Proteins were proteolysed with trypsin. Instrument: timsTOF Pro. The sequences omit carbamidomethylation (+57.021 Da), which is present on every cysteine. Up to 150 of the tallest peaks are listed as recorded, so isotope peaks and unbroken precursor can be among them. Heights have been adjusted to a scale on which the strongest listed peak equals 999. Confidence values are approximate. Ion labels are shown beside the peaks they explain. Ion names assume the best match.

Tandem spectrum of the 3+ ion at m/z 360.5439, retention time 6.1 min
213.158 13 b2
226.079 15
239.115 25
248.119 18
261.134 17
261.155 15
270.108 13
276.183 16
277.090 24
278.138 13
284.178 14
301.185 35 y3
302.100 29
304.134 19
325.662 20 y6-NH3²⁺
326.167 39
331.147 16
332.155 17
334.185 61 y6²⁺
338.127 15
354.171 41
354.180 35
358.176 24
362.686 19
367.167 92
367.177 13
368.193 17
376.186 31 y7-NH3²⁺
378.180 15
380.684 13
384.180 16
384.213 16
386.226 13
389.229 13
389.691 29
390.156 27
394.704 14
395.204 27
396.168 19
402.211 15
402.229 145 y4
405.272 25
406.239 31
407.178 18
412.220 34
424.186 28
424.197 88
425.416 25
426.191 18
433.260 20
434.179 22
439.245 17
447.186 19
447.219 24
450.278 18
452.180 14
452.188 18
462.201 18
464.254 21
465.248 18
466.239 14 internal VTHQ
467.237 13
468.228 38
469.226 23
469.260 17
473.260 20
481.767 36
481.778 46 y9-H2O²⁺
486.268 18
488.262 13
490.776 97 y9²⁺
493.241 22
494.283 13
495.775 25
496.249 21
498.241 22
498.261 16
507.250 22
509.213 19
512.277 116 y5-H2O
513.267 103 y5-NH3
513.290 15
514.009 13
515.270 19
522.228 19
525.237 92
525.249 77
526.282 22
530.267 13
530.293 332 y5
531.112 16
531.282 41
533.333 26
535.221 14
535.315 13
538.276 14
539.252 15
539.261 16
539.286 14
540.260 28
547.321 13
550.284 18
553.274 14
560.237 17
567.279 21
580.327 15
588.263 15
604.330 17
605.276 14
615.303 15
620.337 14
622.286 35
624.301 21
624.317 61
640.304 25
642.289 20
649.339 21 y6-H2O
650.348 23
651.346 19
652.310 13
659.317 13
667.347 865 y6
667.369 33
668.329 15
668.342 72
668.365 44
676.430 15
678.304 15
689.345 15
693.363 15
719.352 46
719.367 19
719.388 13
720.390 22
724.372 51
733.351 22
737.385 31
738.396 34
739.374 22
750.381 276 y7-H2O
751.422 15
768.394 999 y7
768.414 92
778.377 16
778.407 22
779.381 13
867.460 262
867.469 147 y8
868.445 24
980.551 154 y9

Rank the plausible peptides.
- VLVTHQTGPK (prob. 0.99)

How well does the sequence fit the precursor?
The theoretical value, m/z 360.5451, yields a relative error of -3.3 ppm.